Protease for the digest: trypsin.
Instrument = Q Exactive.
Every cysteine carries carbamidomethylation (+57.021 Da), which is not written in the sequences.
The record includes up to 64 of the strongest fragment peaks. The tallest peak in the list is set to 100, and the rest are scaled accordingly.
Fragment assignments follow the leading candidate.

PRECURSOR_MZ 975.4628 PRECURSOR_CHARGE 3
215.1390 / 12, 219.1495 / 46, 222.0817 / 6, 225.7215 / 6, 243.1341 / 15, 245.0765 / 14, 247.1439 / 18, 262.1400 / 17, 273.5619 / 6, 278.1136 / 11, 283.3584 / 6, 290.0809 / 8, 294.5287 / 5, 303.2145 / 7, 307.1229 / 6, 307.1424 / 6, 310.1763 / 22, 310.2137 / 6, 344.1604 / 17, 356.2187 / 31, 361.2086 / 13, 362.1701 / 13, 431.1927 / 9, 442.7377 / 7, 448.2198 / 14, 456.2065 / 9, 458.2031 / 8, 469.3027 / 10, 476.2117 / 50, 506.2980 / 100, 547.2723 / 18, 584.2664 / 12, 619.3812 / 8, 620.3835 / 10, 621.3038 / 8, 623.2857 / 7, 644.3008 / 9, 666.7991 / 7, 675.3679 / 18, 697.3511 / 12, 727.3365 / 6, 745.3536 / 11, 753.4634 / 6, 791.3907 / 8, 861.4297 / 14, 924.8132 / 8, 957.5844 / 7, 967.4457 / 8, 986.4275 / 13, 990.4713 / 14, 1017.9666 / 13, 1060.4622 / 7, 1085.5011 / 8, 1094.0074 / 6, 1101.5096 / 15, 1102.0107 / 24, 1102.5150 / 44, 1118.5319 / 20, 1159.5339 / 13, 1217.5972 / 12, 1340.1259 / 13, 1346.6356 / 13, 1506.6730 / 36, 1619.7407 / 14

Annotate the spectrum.
262.1400: y2+, 361.2086: y3+, 547.2723: y5+, 675.3679: y6+, 861.4297: y8+, 990.4713: y9+, 1118.5319: y10+, 1217.5972: y11+, 1346.6356: y12+, 1506.6730: y13+, 1619.7407: y14+, 967.4457: y17++, 1017.9666: y18++, 1102.0107: y20++, 247.1439: b2+, 1101.5096: y10-NH3+, 1159.5339: b11-H2O+, 219.1495: a2+, 344.1604: internal PTY-H2O, 362.1701: internal PTY, 456.2065: internal PATGE, 476.2117: internal PTYN, 584.2664: internal PATGEQ, 644.3008: internal PTYNPA, 1102.5150: y20++ isotope

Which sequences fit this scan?
VFPTYNPATGEQICEVQEADKADVDK
Assignment confidence: near certain
Alternatives: none found

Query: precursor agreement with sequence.
The error is +4.1 ppm relative to the theoretical m/z of 975.4588.

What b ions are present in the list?
b2.

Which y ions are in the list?
y2, y3, y5, y6, y8, y9, y10, y11, y12, y13, y14, y17, y18 and y20.

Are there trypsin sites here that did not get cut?
The peptide has 1, after K21.